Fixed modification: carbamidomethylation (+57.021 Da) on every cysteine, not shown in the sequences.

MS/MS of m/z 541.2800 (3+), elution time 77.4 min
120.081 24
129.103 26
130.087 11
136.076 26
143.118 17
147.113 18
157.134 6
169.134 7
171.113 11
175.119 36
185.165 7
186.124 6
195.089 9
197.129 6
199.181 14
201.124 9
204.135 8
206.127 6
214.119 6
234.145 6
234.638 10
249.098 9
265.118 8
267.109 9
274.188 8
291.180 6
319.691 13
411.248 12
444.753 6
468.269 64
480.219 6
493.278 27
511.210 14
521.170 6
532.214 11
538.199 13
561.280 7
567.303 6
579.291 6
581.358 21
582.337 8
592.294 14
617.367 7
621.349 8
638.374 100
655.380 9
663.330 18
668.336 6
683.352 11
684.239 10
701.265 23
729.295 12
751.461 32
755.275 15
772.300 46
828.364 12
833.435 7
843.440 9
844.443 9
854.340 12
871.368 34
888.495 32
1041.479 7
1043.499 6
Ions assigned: {"y1 +R": 175.119, "y2 +V": 274.188, "y3 +H": 411.248, "y3^2+": 206.127, "y4 +G": 468.269, "y4^2+": 234.638, "y5 +L": 581.358, "y5^2+": 291.180, "y6 +G": 638.374, "y6^2+": 319.691, "y7 +L": 751.461, "b4": 538.199, "b5 +Y": 701.265, "b6 +A": 772.300, "b7 +V": 871.368, "b9 +LG": 1041.479, "y6-17": 621.349, "b4-17": 521.170, "b5-17": 684.239, "b6-17": 755.275, "b7-17": 854.340, "internal AV-28": 143.118, "internal AV": 171.113, "internal GH": 195.089, "Y immonium": 136.076}
Proposed peptide: (+43.01)-NQDHYAVLGLGHVR
Match probability: 0.99
Chemical formula: C70H108N24O21
Theoretical neutral mass: 1620.8121 Da
Intensity explained: 56%
Cleavages seen: 10 of 13
Source protein: DnaJ homolog subfamily C member 2 (DNAJC2, Q99543)
Protein positions: 86-99
Protein's organism: Homo sapiens
Stretches of unproven order: N1-H4

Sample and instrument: This one is from Homo sapiens. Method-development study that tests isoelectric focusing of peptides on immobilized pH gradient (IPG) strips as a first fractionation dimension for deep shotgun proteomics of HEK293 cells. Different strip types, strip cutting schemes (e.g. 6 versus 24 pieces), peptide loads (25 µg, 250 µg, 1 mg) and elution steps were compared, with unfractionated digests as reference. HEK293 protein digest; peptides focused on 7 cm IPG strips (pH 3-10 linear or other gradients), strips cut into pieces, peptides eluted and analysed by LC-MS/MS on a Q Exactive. The sample: run type: fraction series; strain: HEK293; material: cells; dose: 250 µg peptide; fraction: 05. Proteins were subjected to digestion with trypsin. Fragmentation = HCD.